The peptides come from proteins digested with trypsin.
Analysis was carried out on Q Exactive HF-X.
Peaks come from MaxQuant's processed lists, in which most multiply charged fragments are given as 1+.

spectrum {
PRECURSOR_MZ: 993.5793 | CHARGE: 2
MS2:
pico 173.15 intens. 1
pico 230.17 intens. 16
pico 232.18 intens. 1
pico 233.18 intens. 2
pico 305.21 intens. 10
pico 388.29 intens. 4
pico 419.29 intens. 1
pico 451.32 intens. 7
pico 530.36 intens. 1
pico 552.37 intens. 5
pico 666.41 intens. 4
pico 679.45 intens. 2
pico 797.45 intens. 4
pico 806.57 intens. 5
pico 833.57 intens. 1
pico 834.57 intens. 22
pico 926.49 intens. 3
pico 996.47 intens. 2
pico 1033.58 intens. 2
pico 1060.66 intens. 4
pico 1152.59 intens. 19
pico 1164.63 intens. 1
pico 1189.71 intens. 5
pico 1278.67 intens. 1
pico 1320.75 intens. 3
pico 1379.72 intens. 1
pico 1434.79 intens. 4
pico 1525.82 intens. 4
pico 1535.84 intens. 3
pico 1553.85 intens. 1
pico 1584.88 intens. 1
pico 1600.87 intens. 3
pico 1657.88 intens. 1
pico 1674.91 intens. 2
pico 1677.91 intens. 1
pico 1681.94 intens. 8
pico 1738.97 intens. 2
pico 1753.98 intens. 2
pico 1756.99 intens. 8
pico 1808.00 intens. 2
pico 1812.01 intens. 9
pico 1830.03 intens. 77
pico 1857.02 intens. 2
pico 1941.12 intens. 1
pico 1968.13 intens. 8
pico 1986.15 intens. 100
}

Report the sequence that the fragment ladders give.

From precursor m/z 993.5793 and charge 2+, the neutral mass comes to 1985.144 Da.

From the C-terminus, the y series, with water plus one proton (19.018) as its origin:
y1 451.32: +432.30 = K(+304.21)
y2 552.37: +101.05 = T
y3 666.41: +114.04 = N
y4 797.45: +131.04 = M
y5 926.49: +129.04 = E
y7 1152.59: +226.10 = a mass that would fit E + P
y8 1584.88: +432.29 = K(+304.21)
How far from the last y ion to MH+? 401.27 = P with the terminal +304.21

With a proton (1.007) as the starting point, the b ladder from the N-terminus reads:
b2 834.57: +833.56 = a mass that would fit K(+304.21) + P, after taking off the terminal +304.21
b4 1060.66: +226.09 = a mass that would fit E + P
b5 1189.71: +129.05 = E
b6 1320.75: +131.04 = M
b7 1434.79: +114.04 = N
b8 1535.84: +101.05 = T
From: last b ion; to: whole peptide (MH+ - H2O); difference: 432.30 = K(+304.21)

Result: (tmtpro)-PK(tmtpro)[gap 226.09]EMNTK(tmtpro), incomplete where a mass is shown.

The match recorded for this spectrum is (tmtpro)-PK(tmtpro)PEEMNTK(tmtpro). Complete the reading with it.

The gap of 226.09 is PE, calculated 226.095.
The whole peptide comes to 1985.144 Da, against 1985.144 measured.

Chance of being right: 0.99
Identified fragments: 305.21 cleaved tag, 451.32 y1, 552.37 y2, 666.41 y3, 797.45 y4, 806.57 a2, 834.57 b2, 926.49 y5, 1060.66 b4, 1152.59 y7, 1189.71 b5, 1320.75 b6, 1434.79 b7, 1535.84 b8, 1584.88 y8, 1986.15 precursor